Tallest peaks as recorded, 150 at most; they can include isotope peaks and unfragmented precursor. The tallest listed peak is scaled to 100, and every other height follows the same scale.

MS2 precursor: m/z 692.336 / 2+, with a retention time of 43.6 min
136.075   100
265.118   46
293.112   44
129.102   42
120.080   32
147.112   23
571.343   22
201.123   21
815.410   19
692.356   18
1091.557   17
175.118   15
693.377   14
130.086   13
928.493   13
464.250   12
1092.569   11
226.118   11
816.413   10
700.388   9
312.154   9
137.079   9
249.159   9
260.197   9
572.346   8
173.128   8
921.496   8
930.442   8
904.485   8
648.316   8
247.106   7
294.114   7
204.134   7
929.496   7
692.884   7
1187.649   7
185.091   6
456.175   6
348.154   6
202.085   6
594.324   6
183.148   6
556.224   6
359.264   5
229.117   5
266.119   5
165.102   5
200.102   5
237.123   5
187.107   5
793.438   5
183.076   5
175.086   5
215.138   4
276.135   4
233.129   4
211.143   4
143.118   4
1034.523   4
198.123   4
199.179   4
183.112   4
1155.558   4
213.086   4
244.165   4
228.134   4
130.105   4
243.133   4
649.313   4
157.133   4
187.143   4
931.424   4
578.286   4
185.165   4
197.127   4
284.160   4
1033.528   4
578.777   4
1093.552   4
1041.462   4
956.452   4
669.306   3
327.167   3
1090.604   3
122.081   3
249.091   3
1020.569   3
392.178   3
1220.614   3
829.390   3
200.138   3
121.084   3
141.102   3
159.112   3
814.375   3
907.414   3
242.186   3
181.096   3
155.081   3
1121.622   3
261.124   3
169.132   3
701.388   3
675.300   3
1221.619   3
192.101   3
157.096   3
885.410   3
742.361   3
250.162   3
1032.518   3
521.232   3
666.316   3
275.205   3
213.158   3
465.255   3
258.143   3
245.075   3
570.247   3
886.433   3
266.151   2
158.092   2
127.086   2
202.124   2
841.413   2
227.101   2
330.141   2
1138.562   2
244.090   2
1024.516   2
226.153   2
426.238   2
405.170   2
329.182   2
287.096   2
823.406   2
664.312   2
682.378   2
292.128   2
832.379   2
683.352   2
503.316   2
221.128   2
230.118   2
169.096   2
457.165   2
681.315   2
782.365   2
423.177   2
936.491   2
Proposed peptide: YEYLDEPDVLK
Assignment confidence: 99%
Could also be: none found
PTMs: none | Chemical formula: C64H94N12O22 | Calculated monoisotopic mass: 1382.6606 Da | Matched intensity: 50% | Backbone bonds with an ion: 8 of 10 | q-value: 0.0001 | Observed mass: 1382.657 Da | Order not shown by the fragments: Y1-E2, P7-D8
Peak labels:
136.08 imm. Y
265.12 a2
293.11 b2
129.10 y1-H2O
147.11 y1
571.34 y5
201.12 int(LD-CO)
815.41 y7
1091.56 y9
130.09 y1-NH3
928.49 y8
1092.57 y9 M+1
816.41 y7 M+1
700.39 y6
312.15 int(PDV)
137.08 imm. Y M+1
260.20 y2
572.35 y5 M+1
294.11 b2 M+1
929.50 y8 M+1
185.09 int(PD-CO)
456.18 b3
359.26 y3
229.12 int(LD)
266.12 a2 M+1
213.09 int(PD)
130.11 y1-H2O M+1
185.17 int(VL-CO)
392.18 int(YLD)
242.19 y2-H2O
701.39 y6 M+1
213.16 int(VL)
245.08 int(DE)
202.12 int(LD-CO) M+1
227.10 int(EP)
682.38 y6-H2O
683.35 y6-NH3

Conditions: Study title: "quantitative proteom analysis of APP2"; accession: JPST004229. The sample derives from Arabidopsis thaliana. enzyme=trypsin. Spectra from Orbitrap Exploris 480, fragmentation method HCD.